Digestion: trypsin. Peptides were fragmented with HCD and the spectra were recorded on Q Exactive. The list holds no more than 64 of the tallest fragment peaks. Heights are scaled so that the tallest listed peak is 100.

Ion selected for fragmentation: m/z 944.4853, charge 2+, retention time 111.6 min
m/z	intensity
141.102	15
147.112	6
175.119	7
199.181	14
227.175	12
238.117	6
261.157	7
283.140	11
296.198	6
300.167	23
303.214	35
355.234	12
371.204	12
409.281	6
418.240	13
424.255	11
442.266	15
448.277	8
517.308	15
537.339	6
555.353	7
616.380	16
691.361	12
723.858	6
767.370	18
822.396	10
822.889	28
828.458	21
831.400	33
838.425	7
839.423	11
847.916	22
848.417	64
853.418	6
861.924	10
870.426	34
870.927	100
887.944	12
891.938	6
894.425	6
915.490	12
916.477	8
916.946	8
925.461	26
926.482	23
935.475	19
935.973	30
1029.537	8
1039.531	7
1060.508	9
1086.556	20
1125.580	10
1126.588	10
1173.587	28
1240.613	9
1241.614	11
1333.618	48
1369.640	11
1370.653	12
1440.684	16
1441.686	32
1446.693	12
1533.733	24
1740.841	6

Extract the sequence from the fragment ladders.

Precursor m/z 944.4853, charge 2+, neutral mass 1886.956 Da.

y fragments, read from the C-terminus, starting with one water and one proton (19.018):
y1 147.112: +128.094 = K
y2 303.214: +156.102 = R
y3 418.240: +115.026 = D
y4 517.308: +99.068 = V
y5 616.380: +99.072 = V
y7 828.458: +212.078 = perhaps D + P (order unknown)
y8 915.490: +87.032 = S
y9 1029.537: +114.047 = N
y10 1086.556: +57.019 = G
y11 1173.587: +87.031 = S
y12 1333.618: +160.031 = C(+57.02)
y13 1446.693: +113.075 = L/I
y14 1533.733: +87.040 = S
Gap between the last y ion and the whole peptide (MH+): 354.23 = a stretch that the mass alone does not identify

Start at 1.007 (a proton) and follow the b series from the N-terminus:
b2 227.175: +226.168 = perhaps L/I + L/I
b3 355.234: +128.059 = Q
b4 442.266: +87.032 = S
b5 555.353: +113.087 = L/I
b? 1060.508: +505.155 = a stretch that the mass alone does not identify

That gives <gap 226.168>QSLC[Carbamidomethyl]SGNS<gap 212.078>VVDRK; these steps do not settle the rest. L is written for L/I.

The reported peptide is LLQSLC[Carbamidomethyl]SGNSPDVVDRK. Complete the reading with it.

The gap of 226.168 is LL, calculated 226.168.
The gap of 212.078 is PD, calculated 212.080.
The whole peptide comes to 1886.952 Da, against 1886.956 measured.

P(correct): 99%
Fragment annotation:
147.112: y1+
199.181: a2+
227.175: b2+
303.214: y2+
355.234: b3+
371.204: int(VDR)
418.240: y3+
424.255: b4-H2O+
442.266: b4+
517.308: y4+
537.339: b5-H2O+
555.353: b5+
616.380: y5+
723.858: y13++
767.370: y14++
822.396: y15-H2O++
822.889: y15-NH3++
828.458: y7+
831.400: y15++
887.944: y16++
915.490: y8+
935.475: precursor-H2O++
935.973: precursor-NH3++
1029.537: y9+
1060.508: b10+
1086.556: y10+
1173.587: y11+
1333.618: y12+
1446.693: y13+
1533.733: y14+